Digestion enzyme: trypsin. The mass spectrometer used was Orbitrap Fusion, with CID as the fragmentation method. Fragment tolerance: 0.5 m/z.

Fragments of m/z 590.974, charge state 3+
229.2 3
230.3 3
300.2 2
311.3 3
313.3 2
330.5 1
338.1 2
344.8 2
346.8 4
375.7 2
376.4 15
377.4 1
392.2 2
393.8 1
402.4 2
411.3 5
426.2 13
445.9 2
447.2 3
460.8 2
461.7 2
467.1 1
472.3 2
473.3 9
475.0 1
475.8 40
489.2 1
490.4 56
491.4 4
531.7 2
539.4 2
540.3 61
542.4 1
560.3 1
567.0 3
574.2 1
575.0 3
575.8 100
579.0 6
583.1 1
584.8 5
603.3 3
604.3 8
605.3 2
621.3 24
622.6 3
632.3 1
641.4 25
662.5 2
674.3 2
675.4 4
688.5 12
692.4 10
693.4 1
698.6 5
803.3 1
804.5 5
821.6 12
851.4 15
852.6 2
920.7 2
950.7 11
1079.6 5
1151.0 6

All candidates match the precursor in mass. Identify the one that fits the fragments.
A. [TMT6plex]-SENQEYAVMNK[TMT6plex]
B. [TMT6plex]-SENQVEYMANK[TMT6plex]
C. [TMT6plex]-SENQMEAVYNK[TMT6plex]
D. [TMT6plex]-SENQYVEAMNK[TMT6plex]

D, i.e. [TMT6plex]-SENQYVEAMNK[TMT6plex]. Ion matches (b and y): 9 for A, 9 for B, 6 for C and 18 for D.

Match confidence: near certain
Annotation: 311.3: y3^2 | 346.8: y4^2 | 376.4: y1 | 377.4: y1 iso1 | 402.4: y5-18^2 | 411.3: y5^2 | 426.2: b5^2 | 473.3: y2-17 | 475.8: b6^2 | 490.4: y2 | 491.4: y2 iso1 | 540.3: b7^2 | 567.0: b8-18^2 | 575.8: b8^2 | 621.3: y3 | 641.4: b9^2 | 675.4: y4-17 | 688.5: b4 | 692.4: y4 | 693.4: y4 iso1 | 698.6: b10^2 | 804.5: y5-17 | 821.6: y5 | 851.4: b5 | 852.6: b5 iso1 | 920.7: y6 | 950.7: b6 | 1079.6: b7